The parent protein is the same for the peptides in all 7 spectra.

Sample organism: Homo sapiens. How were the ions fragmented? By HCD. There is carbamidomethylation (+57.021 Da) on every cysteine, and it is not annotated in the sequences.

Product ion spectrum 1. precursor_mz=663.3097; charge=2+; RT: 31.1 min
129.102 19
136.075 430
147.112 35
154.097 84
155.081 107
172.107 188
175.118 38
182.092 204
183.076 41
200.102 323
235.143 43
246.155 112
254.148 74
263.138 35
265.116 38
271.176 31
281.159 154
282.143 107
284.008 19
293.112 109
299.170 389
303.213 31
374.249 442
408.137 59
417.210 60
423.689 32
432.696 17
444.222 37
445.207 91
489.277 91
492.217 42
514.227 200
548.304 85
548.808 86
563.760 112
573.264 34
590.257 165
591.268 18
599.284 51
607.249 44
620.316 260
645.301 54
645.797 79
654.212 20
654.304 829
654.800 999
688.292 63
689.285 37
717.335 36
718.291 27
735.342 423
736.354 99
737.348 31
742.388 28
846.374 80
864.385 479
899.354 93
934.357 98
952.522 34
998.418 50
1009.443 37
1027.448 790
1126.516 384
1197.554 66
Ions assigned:
  147.112 y1 +K
  303.213 y2 +R
  374.249 y3 +A
  489.277 y4 +D
  620.316 y5 +M
  735.342 y6 +D
  864.385 y7 +E
  432.696 y7^2
  1027.448 y8 +Y
  514.227 y8^2
  1126.516 y9 +V
  563.760 y9^2
  1197.554 y10 +A
  599.284 y10^2
  200.102 b2 +QA
  299.170 b3 +V
  590.257 b10^2
  129.102 y1-H2O
  717.335 y6-H2O
  846.374 y7-H2O
  423.689 y7-H2O^2
  1009.443 y8-H2O
  182.092 b2-H2O
  183.076 b2-NH3
  281.159 b3-H2O
  282.143 b3-NH3
  444.222 b4-H2O
  445.207 b4-NH3
  573.264 b5-H2O
  688.292 b6-H2O
  934.357 b8-H2O
  172.107 a2
  271.176 a3
  654.304 prec-H2O^2
  654.800 prec-NH3^2
  235.143 int(VY-CO)
  263.138 int(VY)
  265.116 int(YE-CO)
  293.112 int(YE)
  408.137 int(YED)
  136.075 imm(Y)
Proposed peptide: QAVYEDMDARK
Confidence: 99%
Runners-up: -

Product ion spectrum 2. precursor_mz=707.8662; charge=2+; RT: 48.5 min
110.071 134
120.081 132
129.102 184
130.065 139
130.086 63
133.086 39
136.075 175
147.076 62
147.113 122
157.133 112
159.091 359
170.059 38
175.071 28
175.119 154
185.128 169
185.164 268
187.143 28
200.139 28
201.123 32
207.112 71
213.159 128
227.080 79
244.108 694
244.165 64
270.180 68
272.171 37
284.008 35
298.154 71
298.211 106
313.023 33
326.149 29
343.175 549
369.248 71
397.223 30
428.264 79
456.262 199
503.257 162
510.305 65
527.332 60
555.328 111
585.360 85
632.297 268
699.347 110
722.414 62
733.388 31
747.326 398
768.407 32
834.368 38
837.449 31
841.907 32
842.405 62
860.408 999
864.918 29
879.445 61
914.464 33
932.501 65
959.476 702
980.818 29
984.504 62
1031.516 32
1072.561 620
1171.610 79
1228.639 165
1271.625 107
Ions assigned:
  175.119 y1 +R
  503.257 y4 +AQE
  632.297 y5 +E
  747.326 y6 +D
  860.408 y7 +L
  959.476 y8 +V
  1072.561 y9 +L
  1228.639 y11 +GV
  244.108 b2 +WG
  343.175 b3 +V
  456.262 b4 +L
  555.328 b5 +V
  842.405 y7-H2O
  428.264 a4
  527.332 a5
  699.347 prec-NH3^2
  185.164 int(VL-CO)
  213.159 int(VL)
  270.180 int(GVL)
  369.248 int(GVLV)
  159.091 imm(W)
Proposed peptide: WGVLVLDEAQER
Confidence: 99%
Runners-up: -

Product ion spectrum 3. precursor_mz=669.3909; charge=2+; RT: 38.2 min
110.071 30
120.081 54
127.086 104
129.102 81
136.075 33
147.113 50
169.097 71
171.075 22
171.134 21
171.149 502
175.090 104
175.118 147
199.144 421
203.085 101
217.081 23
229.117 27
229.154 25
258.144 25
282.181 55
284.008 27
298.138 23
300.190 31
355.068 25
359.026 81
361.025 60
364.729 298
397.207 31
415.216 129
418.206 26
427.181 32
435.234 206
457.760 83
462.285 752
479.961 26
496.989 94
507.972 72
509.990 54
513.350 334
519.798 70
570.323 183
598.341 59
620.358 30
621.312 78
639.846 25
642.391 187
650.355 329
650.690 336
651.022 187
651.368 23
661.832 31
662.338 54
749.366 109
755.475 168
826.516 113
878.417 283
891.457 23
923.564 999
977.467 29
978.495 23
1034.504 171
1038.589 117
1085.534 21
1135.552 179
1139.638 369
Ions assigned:
  175.118 y1 +R
  513.350 y4 +PKL
  642.391 y5 +E
  755.475 y6 +L
  826.516 y7 +A
  923.564 y8 +P
  462.285 y8^2
  1038.589 y9 +D
  519.798 y9^2
  1139.638 y10 +T
  570.323 y10^2
  199.144 b2 +VV
  300.190 b3 +T
  415.216 b4 +D
  282.181 b3-H2O
  397.207 b4-H2O
  171.149 a2
  169.097 int(PA)
  217.081 int(TD)
Proposed peptide: VVTDPALEPKLR
Confidence: 99%
Runners-up: -

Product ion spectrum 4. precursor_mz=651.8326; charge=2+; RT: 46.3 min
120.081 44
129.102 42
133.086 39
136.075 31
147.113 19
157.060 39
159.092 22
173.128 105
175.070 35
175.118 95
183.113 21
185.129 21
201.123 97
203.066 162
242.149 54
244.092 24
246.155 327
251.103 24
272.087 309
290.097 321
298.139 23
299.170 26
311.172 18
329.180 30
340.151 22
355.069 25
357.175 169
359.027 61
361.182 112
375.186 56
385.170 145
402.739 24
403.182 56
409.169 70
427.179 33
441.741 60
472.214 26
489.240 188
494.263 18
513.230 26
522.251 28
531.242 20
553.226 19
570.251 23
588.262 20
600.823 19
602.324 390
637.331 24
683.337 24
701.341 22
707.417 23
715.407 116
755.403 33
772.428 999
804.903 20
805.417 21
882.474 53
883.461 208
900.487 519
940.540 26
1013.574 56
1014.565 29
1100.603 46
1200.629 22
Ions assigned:
  175.118 y1 +R
  246.155 y2 +A
  361.182 y3 +D
  489.240 y4 +Q
  602.324 y5 +L
  715.407 y6 +L
  772.428 y7 +G
  900.487 y8 +Q
  1013.574 y9 +L
  1100.603 y10 +S
  203.066 b2 +SD
  290.097 b3 +S
  403.182 b4 +L
  531.242 b5 +Q
  588.262 b6 +G
  701.341 b7 +L
  472.214 y4-NH3
  755.403 y7-NH3
  882.474 y8-H2O
  883.461 y8-NH3
  441.741 y8-H2O^2
  272.087 b3-H2O
  385.170 b4-H2O
  513.230 b5-H2O
  570.251 b6-H2O
  683.337 b7-H2O
  175.070 a2
  375.186 a4
  173.128 int(SL-CO)
  183.113 int(SL-H2O)
  201.123 int(SL)
  242.149 int(LQ)
  244.092 int(QD)
  299.170 int(LQG)
  311.172 int(SLQ-H2O)
  329.180 int(SLQ)
  357.175 int(LQD)
Proposed peptide: SDSLQGLLQDAR
Confidence: 99%
Runners-up: -

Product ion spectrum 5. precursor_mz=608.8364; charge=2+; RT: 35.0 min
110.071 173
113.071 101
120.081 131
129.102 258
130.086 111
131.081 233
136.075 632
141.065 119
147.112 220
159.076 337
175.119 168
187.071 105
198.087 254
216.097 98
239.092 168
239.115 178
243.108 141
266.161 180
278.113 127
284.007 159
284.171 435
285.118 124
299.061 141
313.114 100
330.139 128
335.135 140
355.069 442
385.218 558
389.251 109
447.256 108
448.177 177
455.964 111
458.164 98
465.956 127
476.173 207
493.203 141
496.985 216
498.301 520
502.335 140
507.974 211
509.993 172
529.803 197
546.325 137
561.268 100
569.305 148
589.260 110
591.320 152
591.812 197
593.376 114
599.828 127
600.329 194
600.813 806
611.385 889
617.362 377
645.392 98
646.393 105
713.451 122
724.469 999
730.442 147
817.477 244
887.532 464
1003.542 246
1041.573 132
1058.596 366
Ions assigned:
  147.112 y1 +K
  284.171 y2 +H
  385.218 y3 +T
  498.301 y4 +L
  611.385 y5 +L
  724.469 y6 +L
  887.532 y7 +Y
  1058.596 y9 +GN
  529.803 y9^2
  159.076 b2 +GT
  216.097 b3 +G
  330.139 b4 +N
  493.203 b5 +Y
  129.102 y1-H2O
  130.086 y1-NH3
  266.161 y2-H2O
  593.376 y5-H2O
  1041.573 y9-NH3
  141.065 b2-H2O
  198.087 b3-H2O
  313.114 b4-NH3
  476.173 b5-NH3
  589.260 b6-NH3
  131.081 a2
  599.828 prec-H2O^2
  239.115 int(TH)
  278.113 int(NY)
  335.135 int(GNY)
  110.071 imm(H)
  136.075 imm(Y)
Proposed peptide: GTGNYLLLTHK
Confidence: 99%
Runners-up: -

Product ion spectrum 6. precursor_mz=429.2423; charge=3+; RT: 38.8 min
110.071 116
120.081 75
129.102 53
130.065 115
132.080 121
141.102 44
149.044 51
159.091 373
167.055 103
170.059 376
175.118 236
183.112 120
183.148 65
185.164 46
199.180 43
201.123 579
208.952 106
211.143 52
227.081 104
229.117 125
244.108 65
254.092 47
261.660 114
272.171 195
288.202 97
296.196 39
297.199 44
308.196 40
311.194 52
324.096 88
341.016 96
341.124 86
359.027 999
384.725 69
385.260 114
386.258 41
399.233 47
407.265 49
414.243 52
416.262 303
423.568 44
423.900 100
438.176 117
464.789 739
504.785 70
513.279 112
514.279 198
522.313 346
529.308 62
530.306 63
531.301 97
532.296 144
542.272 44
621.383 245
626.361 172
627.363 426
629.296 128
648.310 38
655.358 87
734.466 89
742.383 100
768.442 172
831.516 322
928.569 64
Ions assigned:
  175.118 y1 +R
  272.171 y2 +P
  522.313 y4 +HI
  261.660 y4^2
  621.383 y5 +V
  311.194 y5^2
  734.466 y6 +I
  831.516 y7 +P
  416.262 y7^2
  928.569 y8 +P
  464.789 y8^2
  244.108 b2 +WG
  341.124 b3-NH3
  438.176 b4-NH3
  648.310 b6-NH3
  423.568 prec-NH3^3
  308.196 int(PPI)
  407.265 int(PPIV)
  110.071 imm(H)
  159.091 imm(W)
Proposed peptide: WGNPPIVHIPR
Confidence: 99%
Runners-up: -

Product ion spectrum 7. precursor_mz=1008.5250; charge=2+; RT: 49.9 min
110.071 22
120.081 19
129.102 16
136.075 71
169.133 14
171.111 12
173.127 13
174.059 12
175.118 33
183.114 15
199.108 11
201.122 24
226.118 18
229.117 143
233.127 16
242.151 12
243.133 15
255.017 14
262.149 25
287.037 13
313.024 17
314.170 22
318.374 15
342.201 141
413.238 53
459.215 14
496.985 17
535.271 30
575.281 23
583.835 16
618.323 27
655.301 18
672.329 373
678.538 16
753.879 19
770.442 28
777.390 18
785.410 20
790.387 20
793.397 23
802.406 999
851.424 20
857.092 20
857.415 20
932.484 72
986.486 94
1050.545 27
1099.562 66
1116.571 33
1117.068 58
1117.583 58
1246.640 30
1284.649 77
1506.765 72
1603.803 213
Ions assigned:
  175.118 y1 +R
  262.149 y2 +S
  575.281 y5 +PSE
  672.329 y6 +P
  785.410 y7 +L
  986.486 y9 +SN
  1099.562 y10 +L
  1246.640 y11 +F
  1506.765 y13 +PY
  753.879 y13^2
  1603.803 y14 +P
  802.406 y14^2
  229.117 b2 +VE
  342.201 b3 +L
  413.238 b4 +A
  1117.583 b10
  655.301 y6-NH3
  793.397 y14-H2O^2
  201.122 a2
  243.133 int(EL)
  314.170 int(ELA)
  618.323 int(PPYFL)
  120.081 imm(F)
  136.075 imm(Y)
Proposed peptide: VELAPPYFLSNLPPSESR
Confidence: 99%
Runners-up: -

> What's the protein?
ATP-dependent RNA helicase homolog DQX1 (DQX1, Q8TE96).

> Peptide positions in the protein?
WGVLVLDEAQER (164-175), SDSLQGLLQDAR (179-190), VVTDPALEPKLR (202-213), WGNPPIVHIPR (216-226), QAVYEDMDARK (309-319), GTGNYLLLTHK (609-619), VELAPPYFLSNLPPSESR (668-685).

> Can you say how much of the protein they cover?
12% (87 of 717 residues).